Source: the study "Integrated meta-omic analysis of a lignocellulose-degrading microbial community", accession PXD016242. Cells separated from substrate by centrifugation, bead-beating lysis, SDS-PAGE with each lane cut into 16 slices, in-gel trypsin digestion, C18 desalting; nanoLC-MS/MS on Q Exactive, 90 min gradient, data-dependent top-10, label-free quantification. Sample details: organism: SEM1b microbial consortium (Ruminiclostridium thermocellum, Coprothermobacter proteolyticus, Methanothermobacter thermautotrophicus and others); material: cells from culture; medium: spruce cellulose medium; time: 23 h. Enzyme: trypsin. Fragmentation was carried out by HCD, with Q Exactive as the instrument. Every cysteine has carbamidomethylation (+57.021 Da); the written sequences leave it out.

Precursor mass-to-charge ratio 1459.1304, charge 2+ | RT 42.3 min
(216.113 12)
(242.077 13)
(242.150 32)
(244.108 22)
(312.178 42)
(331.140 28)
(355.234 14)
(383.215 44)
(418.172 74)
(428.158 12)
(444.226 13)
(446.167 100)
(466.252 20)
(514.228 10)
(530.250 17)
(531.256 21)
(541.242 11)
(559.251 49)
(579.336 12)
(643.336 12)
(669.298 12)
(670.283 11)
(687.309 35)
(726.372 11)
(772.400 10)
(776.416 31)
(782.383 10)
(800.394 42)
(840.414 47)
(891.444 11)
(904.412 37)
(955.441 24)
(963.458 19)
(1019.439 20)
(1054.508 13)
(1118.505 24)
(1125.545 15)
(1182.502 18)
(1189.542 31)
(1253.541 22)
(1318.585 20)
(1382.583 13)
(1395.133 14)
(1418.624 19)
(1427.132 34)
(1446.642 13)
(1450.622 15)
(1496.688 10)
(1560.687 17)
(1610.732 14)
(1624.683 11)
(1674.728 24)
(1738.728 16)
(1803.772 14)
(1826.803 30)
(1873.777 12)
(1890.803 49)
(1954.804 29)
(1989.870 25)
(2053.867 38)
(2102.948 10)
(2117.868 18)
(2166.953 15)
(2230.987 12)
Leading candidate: DSGWIQLYSENNQEAYDNM[Oxidation]LM[Oxidation]AHR
Conf.: 0.99
Modifications: oxidation on M19 and oxidation on M21
Theoretical neutral mass: 2916.2443 Da
Error: +0.7 ppm
Explained intensity: 85%
Cleavages seen: 16 of 23
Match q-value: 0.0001
Protein: Pyruvate flavodoxin/ferredoxin oxidoreductase domain protein (Cthe_2392, A3DI15)
Residues: 129-152
Residues the ladder does not order: D1-W4, S9-E10, N12-Q13, N18-M19, H23-R24
Matched peaks: GW-CO internal (216.113) | b3-H2O (242.077) | IQ internal (242.150) | GW internal (244.108) | y2 (312.178) | SGW internal (331.140) | IQL internal (355.234) | y3 (383.215) | a4 (418.172) | b4-H2O (428.158) | SGWI internal (444.226) | b4 (446.167) | y4-CH4SO (466.252) | y4 (530.250) | a5 (531.256) | b5-H2O (541.242) | b5 (559.251) | y5-CH4SO (579.336) | y5 (643.336) | b6-H2O (669.298) | b6-NH3 (670.283) | b6 (687.309) | y6-CH4SO (726.372) | a7 (772.400) | b7-H2O (782.383) | b7 (800.394) | y7-CH4SO (840.414) | y7 (904.412) | y8-CH4SO (955.441) | b8 (963.458) | y8 (1019.439) | y9-CH4SO (1118.505) | y9 (1182.502) | y10-CH4SO (1189.542) | y10 (1253.541) | y11-CH4SO (1318.585) | y11 (1382.583) | parent-CH4SO++ (1427.132) | y12-CH4SO (1446.642) | parent-NH3++ (1450.622) | y13-CH4SO (1560.687) | y13 (1624.683) | y14-CH4SO (1674.728) | y14 (1738.728) | y15-CH4SO (1803.772) | y16-CH4SO (1890.803) | y16 (1954.804) | y17-CH4SO (2053.867) | y17 (2117.868) | y18-CH4SO (2166.953)